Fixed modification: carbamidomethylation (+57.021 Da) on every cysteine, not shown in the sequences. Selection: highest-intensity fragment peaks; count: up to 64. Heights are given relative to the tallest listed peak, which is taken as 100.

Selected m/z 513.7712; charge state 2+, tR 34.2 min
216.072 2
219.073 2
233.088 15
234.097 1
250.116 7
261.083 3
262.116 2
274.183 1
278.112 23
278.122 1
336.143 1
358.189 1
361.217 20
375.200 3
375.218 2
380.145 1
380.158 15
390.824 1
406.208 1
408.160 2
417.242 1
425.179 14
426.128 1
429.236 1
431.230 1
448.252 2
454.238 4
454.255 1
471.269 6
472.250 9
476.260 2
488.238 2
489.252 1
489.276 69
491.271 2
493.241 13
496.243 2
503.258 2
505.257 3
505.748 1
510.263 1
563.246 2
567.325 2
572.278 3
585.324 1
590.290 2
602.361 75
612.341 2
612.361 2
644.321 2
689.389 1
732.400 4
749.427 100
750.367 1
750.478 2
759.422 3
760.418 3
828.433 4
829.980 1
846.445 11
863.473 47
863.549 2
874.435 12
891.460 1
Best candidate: YGGFIDARK [0.95]
Mods: none
Calculated monoisotopic mass: 1025.5294 Da
Mass error: -1.5 ppm
Matched intensity: 71%
Backbone bonds with an ion: 4 of 8
Protein match: TonB-dependent receptor (CCNA_03574, A0A0H3CDQ6)
Position in protein: 225-233
Species: Caulobacter vibrioides
Neutral mass: 1025.528 Da
Fragment matches:
- 749.427: y6
- 602.361: y5
- 489.276: y4
- 863.473: y8
- 278.112: b3
- 425.179: b4
- 846.445: y8-NH3
- 472.250: y4-NH3
- 250.116: a3
- 471.269: y4-H2O
- 732.400: y6-NH3
- 505.257: p-NH3^2+
- 375.200: internal-GGFI
- 262.116: internal-GGF
- 375.218: y6^2+

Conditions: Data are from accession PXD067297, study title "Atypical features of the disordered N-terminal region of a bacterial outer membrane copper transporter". Origin (species): Caulobacter vibrioides NA1000. Proteins were digested with trypsin. The peptides were measured on timsTOF Pro.